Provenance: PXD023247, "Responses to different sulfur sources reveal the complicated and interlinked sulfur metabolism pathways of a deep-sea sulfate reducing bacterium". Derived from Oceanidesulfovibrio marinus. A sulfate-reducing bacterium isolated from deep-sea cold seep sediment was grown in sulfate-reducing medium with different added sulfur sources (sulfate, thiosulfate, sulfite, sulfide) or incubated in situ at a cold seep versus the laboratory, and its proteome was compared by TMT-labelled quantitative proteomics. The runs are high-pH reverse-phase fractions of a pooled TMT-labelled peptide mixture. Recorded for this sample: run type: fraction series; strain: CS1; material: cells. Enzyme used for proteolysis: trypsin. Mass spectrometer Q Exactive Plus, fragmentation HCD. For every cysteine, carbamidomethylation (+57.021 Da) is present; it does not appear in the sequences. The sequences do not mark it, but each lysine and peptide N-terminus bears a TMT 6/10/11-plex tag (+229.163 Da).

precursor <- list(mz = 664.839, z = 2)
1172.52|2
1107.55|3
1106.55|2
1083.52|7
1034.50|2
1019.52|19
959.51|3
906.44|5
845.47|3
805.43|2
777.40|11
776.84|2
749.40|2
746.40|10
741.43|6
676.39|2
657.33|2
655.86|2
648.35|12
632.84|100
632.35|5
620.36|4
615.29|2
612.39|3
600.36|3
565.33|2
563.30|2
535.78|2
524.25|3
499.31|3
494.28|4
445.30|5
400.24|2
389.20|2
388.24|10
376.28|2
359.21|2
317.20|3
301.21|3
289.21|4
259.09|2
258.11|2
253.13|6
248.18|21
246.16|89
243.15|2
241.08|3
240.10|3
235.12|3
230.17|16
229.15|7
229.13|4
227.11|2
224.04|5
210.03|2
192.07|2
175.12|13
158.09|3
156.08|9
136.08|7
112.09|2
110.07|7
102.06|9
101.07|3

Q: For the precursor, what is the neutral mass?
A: First m/z − 1.00728, then × 2: 1327.663 Da.

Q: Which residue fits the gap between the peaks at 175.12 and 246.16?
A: Here the gap is 71.04, a match for alanine (A) with its residue mass of 71.04.

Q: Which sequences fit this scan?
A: SM[+15.9949]VIEYDAR
Probability: 99%
Competing matches: none in contention

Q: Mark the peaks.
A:
175.12	y1 +R
246.16	y2 +A
524.25	y4 +YD
317.20	b1 +S
563.30	b3 +M[+15.9949]V
676.39	b4 +I
805.43	b5 +E
1083.52	b7 +YD
158.09	y1-NH3
229.13	y2-NH3
400.24	b2-CH4SO
499.31	b3-CH4SO
612.39	b4-CH4SO
741.43	b5-CH4SO
1019.52	b7-CH4SO
289.21	a1
632.84	precursor-CH4SO(2+)
102.06	Imm-E
112.09	Imm-R-NH3
136.08	Imm-Y
230.17	cleaved tag

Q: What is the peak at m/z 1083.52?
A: m/z 1083.52 is labelled b7, which refers to the first 7 residues (SMVIEYD), charge 1+.